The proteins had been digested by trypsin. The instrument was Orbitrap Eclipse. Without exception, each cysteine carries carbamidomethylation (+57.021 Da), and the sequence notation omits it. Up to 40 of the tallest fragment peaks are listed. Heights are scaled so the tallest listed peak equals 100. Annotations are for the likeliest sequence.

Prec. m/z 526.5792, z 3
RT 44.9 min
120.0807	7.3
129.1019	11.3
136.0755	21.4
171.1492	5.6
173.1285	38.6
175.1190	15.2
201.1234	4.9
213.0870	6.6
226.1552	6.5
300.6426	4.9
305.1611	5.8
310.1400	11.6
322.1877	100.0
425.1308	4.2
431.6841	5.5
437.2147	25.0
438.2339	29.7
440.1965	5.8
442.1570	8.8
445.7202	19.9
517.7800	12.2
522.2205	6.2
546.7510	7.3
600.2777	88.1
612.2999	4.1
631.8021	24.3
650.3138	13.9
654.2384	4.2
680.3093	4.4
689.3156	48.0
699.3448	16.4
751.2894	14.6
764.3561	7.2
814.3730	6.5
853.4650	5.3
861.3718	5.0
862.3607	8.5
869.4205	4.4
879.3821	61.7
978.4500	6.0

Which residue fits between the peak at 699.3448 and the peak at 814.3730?
The residue matching the gap of 115.0282 is aspartate (D), residue mass 115.0269.

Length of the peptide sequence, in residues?
13 residues.

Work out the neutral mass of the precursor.
1576.716 Da, which is the difference m/z − 1.00728 multiplied by 3.

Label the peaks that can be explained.
y2: 322.19
y4: 600.28
b8: 879.38
b4: 438.23
y3: 437.21
imm(Y): 136.08
y5: 699.34
y1: 175.12
b6: 650.31
int PPD: 310.14
int DPDN: 442.16
b8-NH3: 862.36
imm(F): 120.08
b7: 764.36
int PD: 213.09
y6: 814.37
b2: 226.16
y8++: 522.22
b9: 978.45
y2-NH3: 305.16
b8++: 440.20
b8-NH3++: 431.68
b8-H2O: 861.37
y4++: 300.64
int PDPDND: 654.24

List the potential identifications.
KPPDPDNDVYDFR
Conf.: 99%
Other candidates: none found

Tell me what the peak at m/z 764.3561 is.
The signal at m/z 764.3561 is annotated b7: the first 7 residues (KPPDPDN), charge 1+.

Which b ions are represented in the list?
b2, b4, b6, b7, b8 and b9.

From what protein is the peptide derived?
Plastid transcriptionally active 6 (KIW84_052575, A0A9D5AFF5, Pisum sativum), residues 141 to 153.